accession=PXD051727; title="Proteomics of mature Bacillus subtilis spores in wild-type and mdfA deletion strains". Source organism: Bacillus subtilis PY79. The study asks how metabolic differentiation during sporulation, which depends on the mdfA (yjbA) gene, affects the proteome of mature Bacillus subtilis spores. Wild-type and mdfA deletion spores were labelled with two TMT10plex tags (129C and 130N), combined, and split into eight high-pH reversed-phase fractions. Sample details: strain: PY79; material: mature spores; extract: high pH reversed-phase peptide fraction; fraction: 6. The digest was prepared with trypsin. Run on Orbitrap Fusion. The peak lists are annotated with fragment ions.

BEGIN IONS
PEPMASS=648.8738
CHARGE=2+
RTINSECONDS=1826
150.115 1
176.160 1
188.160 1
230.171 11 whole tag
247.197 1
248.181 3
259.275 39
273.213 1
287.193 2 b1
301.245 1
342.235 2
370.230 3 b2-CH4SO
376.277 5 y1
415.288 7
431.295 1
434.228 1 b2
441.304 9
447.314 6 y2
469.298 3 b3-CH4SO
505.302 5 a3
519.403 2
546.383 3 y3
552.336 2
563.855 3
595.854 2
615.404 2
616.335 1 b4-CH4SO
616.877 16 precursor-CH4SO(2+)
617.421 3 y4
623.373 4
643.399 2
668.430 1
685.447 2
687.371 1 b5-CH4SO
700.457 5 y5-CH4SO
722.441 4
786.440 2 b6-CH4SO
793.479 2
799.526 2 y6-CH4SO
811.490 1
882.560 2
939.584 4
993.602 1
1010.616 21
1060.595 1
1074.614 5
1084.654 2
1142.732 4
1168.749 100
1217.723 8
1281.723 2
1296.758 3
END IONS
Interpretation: (+229.16)-GM(+15.99)VM(+15.99)AVAK(+229.16) (90%)
PTMs: a TMT 6/10/11-plex tag on the N-terminus, oxidation on M2, oxidation on M4 and a TMT 6/10/11-plex tag on K8
Calculated mass: 1295.7347 Da
Intensity explained: 22%
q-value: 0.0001
Observed mass: 1295.733 Da
Order not shown by the fragments: V3-M4